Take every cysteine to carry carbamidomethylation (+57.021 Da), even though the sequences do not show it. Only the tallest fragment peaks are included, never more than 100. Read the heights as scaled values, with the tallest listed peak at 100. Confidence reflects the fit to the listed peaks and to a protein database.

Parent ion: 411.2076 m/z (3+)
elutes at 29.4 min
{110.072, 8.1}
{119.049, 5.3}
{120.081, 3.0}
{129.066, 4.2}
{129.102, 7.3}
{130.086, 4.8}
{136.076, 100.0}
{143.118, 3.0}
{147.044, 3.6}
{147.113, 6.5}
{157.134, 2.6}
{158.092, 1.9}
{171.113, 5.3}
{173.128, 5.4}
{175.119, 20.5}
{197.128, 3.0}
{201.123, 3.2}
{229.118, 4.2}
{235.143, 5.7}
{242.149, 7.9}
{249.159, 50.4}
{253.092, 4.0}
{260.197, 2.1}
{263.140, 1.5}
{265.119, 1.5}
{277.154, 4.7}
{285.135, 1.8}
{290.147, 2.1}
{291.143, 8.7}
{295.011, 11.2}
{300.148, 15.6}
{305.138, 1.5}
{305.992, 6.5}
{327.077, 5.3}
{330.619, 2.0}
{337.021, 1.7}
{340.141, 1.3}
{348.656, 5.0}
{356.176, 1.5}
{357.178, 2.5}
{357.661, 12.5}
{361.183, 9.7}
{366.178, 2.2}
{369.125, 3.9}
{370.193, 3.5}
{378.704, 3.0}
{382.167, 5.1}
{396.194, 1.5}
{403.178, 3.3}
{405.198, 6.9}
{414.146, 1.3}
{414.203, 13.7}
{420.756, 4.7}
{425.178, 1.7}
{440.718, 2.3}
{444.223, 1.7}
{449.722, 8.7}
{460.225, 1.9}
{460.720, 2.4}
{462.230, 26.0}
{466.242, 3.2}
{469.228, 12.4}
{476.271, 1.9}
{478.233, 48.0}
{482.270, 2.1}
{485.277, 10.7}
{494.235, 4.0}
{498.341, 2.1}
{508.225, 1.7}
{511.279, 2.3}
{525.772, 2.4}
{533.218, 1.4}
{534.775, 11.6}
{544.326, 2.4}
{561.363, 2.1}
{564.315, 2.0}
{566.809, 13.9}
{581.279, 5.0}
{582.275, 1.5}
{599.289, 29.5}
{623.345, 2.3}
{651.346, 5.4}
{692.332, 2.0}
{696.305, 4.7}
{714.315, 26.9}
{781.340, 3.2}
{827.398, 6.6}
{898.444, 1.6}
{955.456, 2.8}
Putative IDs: {"YLGALDHTADR": 0.99}
Modifications: none
Molecular formula: C53H82N16O18
Calculated mass: 1230.5993 Da
Intensity explained: 72%
Backbone bonds with an ion: 10 of 10
From protein: Angiotensinogen (AGT, P01019)
Organism: Homo sapiens
Observed mass: 1230.601 Da
Residues whose order the peaks leave open: none
Peak assignments: 110.072: imm(H) | 129.066: int GA | 136.076: imm(Y) | 143.118: int LG-CO | 158.092: y1-NH3 | 171.113: int LG | 175.119: y1 | 201.123: int LD-CO | 229.118: int LD | 242.149: int LGA | 249.159: a2 | 253.092: int DH | 277.154: b2 | 290.147: y2 | 291.143: y5-H2O 2+ | 300.148: y5 2+ | 348.656: y6-H2O 2+ | 357.178: int GALD | 357.661: y6 2+ | 361.183: y3 | 366.178: int LDH | 414.203: y7 2+ | 425.178: int DHTA | 440.718: y8-H2O 2+ | 444.223: y4-H2O | 449.722: y8 2+ | 462.230: y4 | 469.228: y9-H2O 2+ | 478.233: y9 2+ | 525.772: y10-H2O 2+ | 534.775: y10 2+ | 581.279: y5-H2O | 599.289: y5 | 696.305: y6-H2O | 714.315: y6 | 827.398: y7 | 898.444: y8 | 955.456: y9

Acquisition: The biological material was derived from Homo sapiens. Dissociation method: HCD.